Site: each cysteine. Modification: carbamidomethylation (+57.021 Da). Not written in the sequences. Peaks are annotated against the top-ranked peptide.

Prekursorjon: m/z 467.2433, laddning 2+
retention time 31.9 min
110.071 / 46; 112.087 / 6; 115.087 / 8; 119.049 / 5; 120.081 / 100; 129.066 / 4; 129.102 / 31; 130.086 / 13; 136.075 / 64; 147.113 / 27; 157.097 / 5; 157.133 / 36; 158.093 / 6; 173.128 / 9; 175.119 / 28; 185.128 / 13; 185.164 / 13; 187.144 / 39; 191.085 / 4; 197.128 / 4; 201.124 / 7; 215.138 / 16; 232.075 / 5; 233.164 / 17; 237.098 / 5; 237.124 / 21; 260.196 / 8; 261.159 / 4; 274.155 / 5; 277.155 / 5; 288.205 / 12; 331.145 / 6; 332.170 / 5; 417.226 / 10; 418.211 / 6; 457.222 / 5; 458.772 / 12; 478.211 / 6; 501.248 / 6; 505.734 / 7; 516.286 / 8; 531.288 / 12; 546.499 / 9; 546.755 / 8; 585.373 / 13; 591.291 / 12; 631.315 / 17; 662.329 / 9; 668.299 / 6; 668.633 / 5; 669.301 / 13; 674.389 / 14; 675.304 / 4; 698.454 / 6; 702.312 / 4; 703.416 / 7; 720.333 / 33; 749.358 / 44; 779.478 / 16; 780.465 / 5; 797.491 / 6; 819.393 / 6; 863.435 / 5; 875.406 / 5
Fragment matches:
| m/z | ion |
|---|---|
| 175.119 | y1 +R |
| 531.288 | y4 +LQD |
| 662.329 | y5 +M |
| 749.358 | y6 +S |
| 185.128 | b2 +AL |
| 516.286 | b5 +SML |
| 158.093 | y1-NH3 |
| 157.133 | a2 |
| 112.087 | imm(R-NH3) |
Shortlist: {"ALSMLQDR": 0.99}
Modifications: none
Calculated monoisotopic mass: 932.4750 Da
Intensity explained: 18%
Cleavages seen: 5 of 7
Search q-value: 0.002
Protein match: Nesprin-1 (Syne1, Q6ZWR6)
Location: 5273-5280
Protein's organism: Mus musculus

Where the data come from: Species in the dataset: Homo sapiens and Mus musculus. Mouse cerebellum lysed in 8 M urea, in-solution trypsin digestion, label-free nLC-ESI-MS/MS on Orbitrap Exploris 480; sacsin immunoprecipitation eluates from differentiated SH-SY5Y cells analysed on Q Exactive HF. Experimental condition: strain: C57BL/6; material: cerebellum; genotype: Sacs knockout; extract: whole tissue lysate (8 M urea); method: Orbitrap Exploris 480. Digestion was done with trypsin. Fragmentation | HCD.